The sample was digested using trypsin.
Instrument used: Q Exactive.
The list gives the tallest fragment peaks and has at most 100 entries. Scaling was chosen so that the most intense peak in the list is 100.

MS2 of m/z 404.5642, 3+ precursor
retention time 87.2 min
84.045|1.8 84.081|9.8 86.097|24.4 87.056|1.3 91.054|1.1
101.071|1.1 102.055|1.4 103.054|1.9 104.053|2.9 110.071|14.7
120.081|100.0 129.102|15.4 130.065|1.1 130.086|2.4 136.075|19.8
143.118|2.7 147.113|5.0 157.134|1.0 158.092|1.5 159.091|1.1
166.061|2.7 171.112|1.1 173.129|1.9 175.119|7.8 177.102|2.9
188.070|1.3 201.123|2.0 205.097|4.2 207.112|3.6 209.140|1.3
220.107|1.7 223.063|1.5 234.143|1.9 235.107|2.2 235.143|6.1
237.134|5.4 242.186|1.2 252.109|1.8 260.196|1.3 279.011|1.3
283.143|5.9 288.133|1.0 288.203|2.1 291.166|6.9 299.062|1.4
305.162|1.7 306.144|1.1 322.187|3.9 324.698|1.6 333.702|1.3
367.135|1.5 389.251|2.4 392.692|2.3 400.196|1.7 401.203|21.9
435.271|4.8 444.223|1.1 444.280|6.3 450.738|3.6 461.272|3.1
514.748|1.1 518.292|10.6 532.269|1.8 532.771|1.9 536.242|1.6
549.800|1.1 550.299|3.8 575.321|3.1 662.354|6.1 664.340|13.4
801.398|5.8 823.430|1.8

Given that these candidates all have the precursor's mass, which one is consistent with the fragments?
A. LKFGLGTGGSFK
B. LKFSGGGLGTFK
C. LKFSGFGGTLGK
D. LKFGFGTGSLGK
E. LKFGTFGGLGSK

It is E, LKFGTFGGLGSK.

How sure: 99%
Assigned peaks:
84.081,imm(K-17)
86.097,imm(L/I)
120.081,imm(F)
129.102,y1-18
130.086,y1-17
143.118,internal GL-28
147.113,y1
171.112,internal GL
177.102,internal FG-28
205.097,internal FG
234.143,y2
242.186,b2
288.133,internal FGT-18
291.166,y3
306.144,internal FGT
389.251,b3
461.272,y5
518.292,y6
549.800,y11^2+
823.430,y9
Looks chimeric with: FYVHNDIFR (3+), giving y1 175.119, y2 322.187, y3 435.271, y4 550.299, y5 664.340, y6 801.398